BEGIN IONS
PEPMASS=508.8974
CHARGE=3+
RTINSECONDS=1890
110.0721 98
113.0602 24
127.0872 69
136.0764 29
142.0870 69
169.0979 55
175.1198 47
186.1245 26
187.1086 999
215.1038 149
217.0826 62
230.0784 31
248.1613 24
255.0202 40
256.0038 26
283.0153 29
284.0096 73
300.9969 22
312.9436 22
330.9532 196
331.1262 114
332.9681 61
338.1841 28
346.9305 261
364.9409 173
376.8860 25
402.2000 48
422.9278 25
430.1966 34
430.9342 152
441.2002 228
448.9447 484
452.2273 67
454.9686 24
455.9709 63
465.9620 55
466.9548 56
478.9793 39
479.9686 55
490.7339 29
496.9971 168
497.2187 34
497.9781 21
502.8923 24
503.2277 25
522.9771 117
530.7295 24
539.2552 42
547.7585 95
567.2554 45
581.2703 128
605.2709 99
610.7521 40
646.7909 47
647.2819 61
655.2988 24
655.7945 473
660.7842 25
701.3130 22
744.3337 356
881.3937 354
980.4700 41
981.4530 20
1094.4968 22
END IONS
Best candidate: DVTN[+0.9840]NVHYENYR
Match confidence: 0.90
Also possible: DVTNN[+0.9840]VHYENYR [0.05]
Positional isomers that this scan does not fully resolve.
Modified residues: deamidation on N4; Molecular formula: C65H93N19O24; Calculated monoisotopic mass: 1523.6641 Da; Precursor mass error: +4.1 ppm; Residues the ladder does not order: D1-V2
Fragment annotation for the first candidate:
ion	m/z
a2	187.11
y10^2	655.79
y5	744.33
y6	881.39
y6^2	441.20
b2	215.10
y4	581.27
internal TN[+0.9840]N	331.13
y9^2	605.27
imm(H)	110.07
y8^2	547.76
y3	452.23
internal TN[+0.9840]	217.08
y10-NH3^2	647.28
y1	175.12
y10-H2O^2	646.79
y7	980.47
internal VTN[+0.9840]N	430.20
internal N[+0.9840]N	230.08
imm(Y)	136.08
y7^2	490.73
y2	338.18
parent-H2O^3 M+1	503.23
parent-H2O^3	502.89
y8	1094.50

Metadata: The sample analysed here came from Homo sapiens. The digesting enzyme was trypsin. MS/MS fragmentation: HCD.